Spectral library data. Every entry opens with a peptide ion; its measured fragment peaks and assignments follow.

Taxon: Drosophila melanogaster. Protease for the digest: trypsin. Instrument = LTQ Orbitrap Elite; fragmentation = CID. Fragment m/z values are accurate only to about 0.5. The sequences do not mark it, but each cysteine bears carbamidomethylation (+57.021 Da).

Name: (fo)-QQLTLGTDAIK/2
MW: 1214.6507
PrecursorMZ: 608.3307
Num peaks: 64
157.2 53 b1
208.2 48
260.3 96 y2
267.2 268 b2-H2O
284.5 53
285.3 250 b2
324.4 59
331.4 80 y3
345.3 107
350.4 53
361.3 51
371.2 55
380.3 49 b3-H2O
398.4 178 b3
422.3 67
430.5 71
440.4 92
446.4 84 y4
458.4 50
463.5 78
464.3 92
481.3 999 b4-H2O
499.2 300 b4
512.7 65
521.8 79
525.3 59
526.6 109
535.7 65
541.2 57
547.4 201 y5
549.1 105
551.5 57
553.8 90
555.4 82
559.3 49
560.4 73
562.5 78
563.4 64
565.3 69
566.4 55
568.4 88
570.9 79
575.2 82
577.5 192
580.3 70
602.6 46
612.4 145 b5
669.4 166 b6
699.8 143
713.4 49
717.5 420 y7
770.5 185 b7
800.4 162
818.6 459 y8
905.7 71
913.7 223 y9-H2O
914.6 57
931.7 97 y9
938.6 71 b9-H2O
956.6 117 b9
987.6 70
997.6 74
1015.6 81
1069.7 514 b10
Reliability: 0.90

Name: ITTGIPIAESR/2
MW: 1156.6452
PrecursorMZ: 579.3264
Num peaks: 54
185.1 13
215.3 20 b2
226.4 10
254.3 29
260.2 11
262.3 18
272.4 28
283.4 13
309.5 11
321.5 12
324.2 12
326.4 15
328.5 14
336.8 65 y6 2+
337.5 16
345.4 11
355.3 61 b4-H2O
373.4 59 b4
391.3 22 y3
422.4 13
423.4 13
424.3 12
440.4 15
441.4 16
450.4 83
454.5 13
458.4 66 a5
462.4 30 y4
463.4 400 y9-H2O 2+
466.4 16
468.4 85 b5-H2O
472.5 21 y9 2+
486.3 125 b5
504.7 76
508.4 11
518.5 12
522.9 22 y10 2+
526.5 15
529.3 14
534.3 19
535.2 13
543.1 18
548.4 19
551.5 40
552.9 11
630.6 10
672.5 999 y6
673.5 30 y6 iso1
785.6 15
842.6 36 y8
925.7 10
943.7 86 y9
944.7 30 y9 iso1
1054.8 22
Reliability: 0.99

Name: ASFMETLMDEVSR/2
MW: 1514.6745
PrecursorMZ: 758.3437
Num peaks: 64
261.2 131
273.3 65
288.3 266 b3-H2O
297.7 75
306.3 94 b3
361.3 200 y3
362.3 103
377.3 74
408.4 110
472.4 82 y4-H2O
478.4 71
490.5 462 y4
491.4 261
523.4 97
529.5 92
560.2 225
577.7 159
578.5 78
583.5 82
602.6 76
604.5 95
605.4 972 y5
606.5 145 y5 iso1
615.3 131
617.4 89
620.4 69
622.8 153
630.2 75
631.5 205
644.1 79
646.1 120
649.4 143 b6-H2O
654.2 163
659.5 67
661.0 105
667.4 91 b6
668.3 121
670.5 88
671.1 123
679.6 257 y11 2+
686.5 82
705.7 87
714.4 222
715.0 68
722.0 122
723.5 274
728.2 110
762.5 152 b7-H2O
780.5 101 b7
781.6 135
849.7 666 y7
850.7 397 y7 iso1
870.0 99
893.7 121 b8-H2O
911.5 135 b8
950.7 999 y8
951.6 96 y8 iso1
1061.6 233 y9-H2O
1079.7 459 y9
1080.6 174 y9 iso1
1103.8 84
1155.7 160 b10
1210.7 143 y10
1254.7 136 b11
Reliability: 0.99